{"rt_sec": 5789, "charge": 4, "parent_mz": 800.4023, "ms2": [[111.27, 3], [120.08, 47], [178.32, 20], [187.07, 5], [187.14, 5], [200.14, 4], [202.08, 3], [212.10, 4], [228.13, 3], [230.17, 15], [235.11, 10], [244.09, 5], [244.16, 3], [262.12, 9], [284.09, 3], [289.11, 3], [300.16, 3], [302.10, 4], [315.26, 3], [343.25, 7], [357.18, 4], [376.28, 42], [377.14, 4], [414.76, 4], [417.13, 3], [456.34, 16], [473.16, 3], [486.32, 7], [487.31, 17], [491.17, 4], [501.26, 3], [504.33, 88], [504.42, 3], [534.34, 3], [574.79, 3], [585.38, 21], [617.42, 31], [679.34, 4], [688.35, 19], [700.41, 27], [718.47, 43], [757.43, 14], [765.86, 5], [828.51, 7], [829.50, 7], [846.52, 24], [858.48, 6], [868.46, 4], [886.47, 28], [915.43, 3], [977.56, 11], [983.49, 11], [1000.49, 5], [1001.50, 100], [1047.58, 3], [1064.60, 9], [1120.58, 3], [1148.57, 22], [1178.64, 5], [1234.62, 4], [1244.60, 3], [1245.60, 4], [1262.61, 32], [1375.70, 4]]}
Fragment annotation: 376.28 y1 +K(+229.16); 504.33 y2 +Q; 617.42 y3 +I; 718.47 y4 +T; 846.52 y5 +Q; 977.56 y6 +M; 1064.60 y7 +S; 1178.64 y8 +N; 343.25 b1 +(+229.16)-L; 456.34 b2 +L; 585.38 b3 +E; 700.41 b4 +D; 757.43 b5 +G; 886.47 b6 +E; 1001.50 b7 +D; 1148.57 b8 +F; 1262.61 b9 +N; 1375.70 b10 +L; 487.31 y2-NH3; 244.16 y2-NH3²⁺; 828.51 y5-H2O; 829.50 y5-NH3; 414.76 y5-H2O²⁺; 1047.58 y7-NH3; 868.46 b6-H2O; 983.49 b7-H2O; 1244.60 b9-H2O; 315.26 a1; 858.48 a6; 1120.58 a8; 1234.62 a9; 187.07 GE internal; 200.14 NL-CO internal; 202.08 SN internal; 228.13 NL internal; 244.09 GDA internal; 262.12 FN internal; 284.09 EDG-H2O internal; 289.11 SSN internal; 300.16 DAL internal; 302.10 EDG internal; 357.18 LGDA internal; 377.14 DFN internal; 417.13 DGED internal; 120.08 imm(F); 230.17 whole tag; 1245.60 b9-H2O+i
ID: (+229.16)-LLEDGEDFNLGDALDSSNSMQTIQK(+229.16) (secure)
Calculated mass: 3197.5804 Da; Share of listed intensity explained: 87%; Bond coverage: 18 of 24; Protein: Keratin, type I cytoskeletal 18 (KRT18, P05783); Protein's organism: Homo sapiens

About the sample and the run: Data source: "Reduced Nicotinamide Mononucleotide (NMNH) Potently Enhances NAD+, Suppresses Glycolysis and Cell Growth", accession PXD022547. The sample derives from Homo sapiens. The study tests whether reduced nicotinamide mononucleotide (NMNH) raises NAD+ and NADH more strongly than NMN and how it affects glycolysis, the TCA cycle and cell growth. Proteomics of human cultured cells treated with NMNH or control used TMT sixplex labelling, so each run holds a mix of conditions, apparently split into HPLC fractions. Conditions of this sample: material: cultured cells. Proteolysis: trypsin. The instrument was Orbitrap Fusion Lumos, and the fragmentation method was HCD.